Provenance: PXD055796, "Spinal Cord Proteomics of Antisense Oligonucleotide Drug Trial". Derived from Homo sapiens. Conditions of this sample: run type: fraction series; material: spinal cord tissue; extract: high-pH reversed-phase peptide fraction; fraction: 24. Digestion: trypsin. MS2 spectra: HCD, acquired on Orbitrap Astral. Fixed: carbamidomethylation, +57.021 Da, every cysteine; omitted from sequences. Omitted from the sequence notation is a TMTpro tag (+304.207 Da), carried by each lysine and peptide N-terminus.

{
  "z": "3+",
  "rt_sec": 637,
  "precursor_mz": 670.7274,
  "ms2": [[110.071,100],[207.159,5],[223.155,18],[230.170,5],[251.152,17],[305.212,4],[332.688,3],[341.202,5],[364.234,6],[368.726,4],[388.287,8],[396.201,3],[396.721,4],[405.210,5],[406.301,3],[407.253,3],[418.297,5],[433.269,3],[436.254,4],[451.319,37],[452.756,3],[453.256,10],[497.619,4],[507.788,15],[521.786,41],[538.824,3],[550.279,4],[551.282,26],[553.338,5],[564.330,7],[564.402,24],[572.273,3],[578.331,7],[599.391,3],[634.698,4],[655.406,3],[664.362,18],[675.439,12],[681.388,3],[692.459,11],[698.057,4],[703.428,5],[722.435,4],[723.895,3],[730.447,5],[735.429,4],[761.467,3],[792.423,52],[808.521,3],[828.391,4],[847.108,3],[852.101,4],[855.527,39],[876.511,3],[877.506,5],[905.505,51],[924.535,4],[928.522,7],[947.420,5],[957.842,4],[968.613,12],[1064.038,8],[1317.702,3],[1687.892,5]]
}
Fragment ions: {"451.319": "y1", "564.402": "y2", "692.459": "y3", "855.527": "y4", "968.613": "y5", "553.338": "y6++", "730.447": "y9++", "436.254": "b1", "551.282": "b2", "664.362": "b3", "792.423": "b4", "905.505": "b5", "521.786": "b6++", "578.331": "b7++", "723.895": "b9++", "675.439": "y3-NH3", "223.155": "int(LH-CO)", "251.152": "int(LH)", "364.234": "int(LHI)", "405.210": "int(IYQ)", "110.071": "immonium H", "305.212": "cleaved tag"}
Peptide: MDLQLHIYQLK
Match confidence: 0.99
Modified residues: only the fixed ones
Calculated monoisotopic mass: 2009.1629 Da
Share of listed intensity explained: 72%
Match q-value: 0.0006
Organism: Homo sapiens
Measured neutral mass: 2009.160 Da